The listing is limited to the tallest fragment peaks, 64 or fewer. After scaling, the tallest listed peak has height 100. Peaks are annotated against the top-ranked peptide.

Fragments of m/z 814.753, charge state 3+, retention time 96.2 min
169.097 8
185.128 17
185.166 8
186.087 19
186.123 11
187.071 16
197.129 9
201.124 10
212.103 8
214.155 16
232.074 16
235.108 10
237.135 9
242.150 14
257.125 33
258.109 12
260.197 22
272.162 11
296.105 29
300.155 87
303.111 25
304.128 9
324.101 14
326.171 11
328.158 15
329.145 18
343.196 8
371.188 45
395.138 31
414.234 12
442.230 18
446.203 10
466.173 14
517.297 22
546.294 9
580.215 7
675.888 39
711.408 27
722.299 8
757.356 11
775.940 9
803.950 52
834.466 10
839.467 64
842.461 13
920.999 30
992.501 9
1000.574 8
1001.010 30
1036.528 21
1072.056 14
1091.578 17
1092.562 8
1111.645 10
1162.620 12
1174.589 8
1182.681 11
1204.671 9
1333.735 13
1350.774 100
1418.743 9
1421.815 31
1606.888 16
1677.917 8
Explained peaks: 260.20 = y2+ | 517.30 = y4+ | 842.46 = y7+ | 1111.65 = y9+ | 1182.68 = y10+ | 1350.77 = y12+ | 675.89 = y12++ | 1421.82 = y13+ | 711.41 = y13++ | 1606.89 = y15+ | 803.95 = y15++ | 1677.92 = y16+ | 839.47 = y16++ | 921.00 = y17++ | 1001.01 = y18++ | 1036.53 = y19++ | 1072.06 = y20++ | 187.07 = b2+ | 300.16 = b3+ | 371.19 = b4+ | 442.23 = b5+ | 1333.74 = y12-NH3+ | 992.50 = y18-NH3++ | 272.16 = a3+ | 343.20 = a4+ | 414.23 = a5+ | 169.10 = int(AP) | 185.13 = int(IA) | 186.09 = int(GQ) | 214.16 = int(QI-CO) | 232.07 = int(AC[Carbamidomethyl]) | 235.11 = int(YA) | 242.15 = int(QI) | 257.13 = int(AGQ) | 258.11 = int(EQ) | 296.11 = int(C[Carbamidomethyl]Y-CO) | 303.11 = int(AAC[Carbamidomethyl]) | 324.10 = int(C[Carbamidomethyl]Y) | 326.17 = int(PLD) | 395.14 = int(AC[Carbamidomethyl]Y) | 466.17 = int(AAC[Carbamidomethyl]Y)
What it could be:
1. ADIAAC[Carbamidomethyl]YAGQAPAALRPLDEQIK (confidence 0.99)
Chemical formula: C106H172N30O34S; Monoisotopic mass: 2441.2373 Da; Share of listed intensity explained: 81%; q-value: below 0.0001; Source protein: Phytoene synthase (crtB, Q1LFR0); Location: 71-93; Precursor neutral mass: 2441.237 Da

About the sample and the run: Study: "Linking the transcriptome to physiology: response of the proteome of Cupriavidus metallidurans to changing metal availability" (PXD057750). The sample was obtained from Cupriavidus metallidurans CH34. Proteins were proteolysed with trypsin. MS2 spectra: HCD, acquired on Orbitrap Exploris 480.